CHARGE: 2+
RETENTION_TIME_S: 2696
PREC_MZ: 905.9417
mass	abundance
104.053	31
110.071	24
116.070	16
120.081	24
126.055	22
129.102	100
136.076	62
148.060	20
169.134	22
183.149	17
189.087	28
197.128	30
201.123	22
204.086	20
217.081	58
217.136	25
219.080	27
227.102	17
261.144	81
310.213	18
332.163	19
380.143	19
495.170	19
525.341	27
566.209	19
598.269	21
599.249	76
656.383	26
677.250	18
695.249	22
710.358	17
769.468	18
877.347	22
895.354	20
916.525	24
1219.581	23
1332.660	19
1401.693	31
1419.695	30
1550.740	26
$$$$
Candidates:
  SEYDAESLKPVISMIE	firm, 99%
Theoretical neutral mass: 1809.8706 Da
Precursor mass error: -1.0 ppm
Backbone bonds with an ion: 11 of 15
Protein match: Uncharacterized protein LOC108253671 (LOC108253671, A0A1S4EN01)
Neutral mass: 1809.869 Da
Residues whose order the peaks leave open: S1-E2, S7-L8, K9-V11
Fragment assignments: 148.060 y1; 261.144 y2; 916.525 y8; 217.081 b2; 380.143 b3; 495.170 b4; 566.209 b5; 695.249 b6; 895.354 b8; 1219.581 b11; 1332.660 b12; 1419.695 b13; 710.358 b13(2+); 1550.740 b14; 877.347 b8-H2O; 1401.693 b13-H2O; 189.087 a2; 169.134 internal PV-CO; 197.128 internal PV; 201.123 internal SL; 219.080 internal SM; 310.213 internal PVI; 332.163 internal ISM; 104.053 immonium M; 136.076 immonium Y

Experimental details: Organism(s): Diaphorina citri. No digest: the peptides were measured without adding a protease. The mass spectrometer used for acquisition was Orbitrap Fusion Lumos.